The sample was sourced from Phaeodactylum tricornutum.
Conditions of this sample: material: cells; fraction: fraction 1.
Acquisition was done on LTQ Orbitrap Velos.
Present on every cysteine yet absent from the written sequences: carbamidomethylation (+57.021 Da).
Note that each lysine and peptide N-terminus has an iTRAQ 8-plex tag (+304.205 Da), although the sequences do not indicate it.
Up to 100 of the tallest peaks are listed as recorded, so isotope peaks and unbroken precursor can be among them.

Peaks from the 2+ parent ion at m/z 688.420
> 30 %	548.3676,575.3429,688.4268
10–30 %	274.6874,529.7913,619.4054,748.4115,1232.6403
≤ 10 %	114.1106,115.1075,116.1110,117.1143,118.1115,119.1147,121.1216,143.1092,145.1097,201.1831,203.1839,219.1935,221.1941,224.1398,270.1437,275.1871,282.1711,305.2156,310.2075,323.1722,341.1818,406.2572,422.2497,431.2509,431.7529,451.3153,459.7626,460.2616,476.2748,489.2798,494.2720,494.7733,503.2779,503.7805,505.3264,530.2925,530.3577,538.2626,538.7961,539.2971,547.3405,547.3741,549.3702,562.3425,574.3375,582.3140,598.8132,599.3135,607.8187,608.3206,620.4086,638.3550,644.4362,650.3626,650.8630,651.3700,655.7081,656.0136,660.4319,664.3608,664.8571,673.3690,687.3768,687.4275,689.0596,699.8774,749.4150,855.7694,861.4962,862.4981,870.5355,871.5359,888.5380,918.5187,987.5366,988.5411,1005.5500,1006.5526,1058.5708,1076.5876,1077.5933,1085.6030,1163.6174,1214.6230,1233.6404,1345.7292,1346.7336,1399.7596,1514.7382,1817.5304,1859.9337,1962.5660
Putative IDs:
#1 PIP[+15.9949]EAPK - 99%
Chemical formula: C49[13C]14H106N14[15N]2O17; Monoisotopic mass: 1374.8332 Da; Matched intensity: 44%; Measured neutral mass: 1374.825 Da
Interpreted peaks: reporter 114.1106, reporter 115.1075, reporter 116.1110, reporter 117.1143, reporter 118.1115, reporter 119.1147, reporter 121.1216, cleaved tag 305.2156, y5-18^2+ 422.2497, y5^2+ 431.2509, y5^2+ M+1 431.7529, y1 451.3153, y2-18 530.3577, y2 548.3676, y2 M+1 549.3702, y3 619.4054, y3 M+1 620.4086, prec^2+ 688.4268, y5 861.4962, y5 M+1 862.4981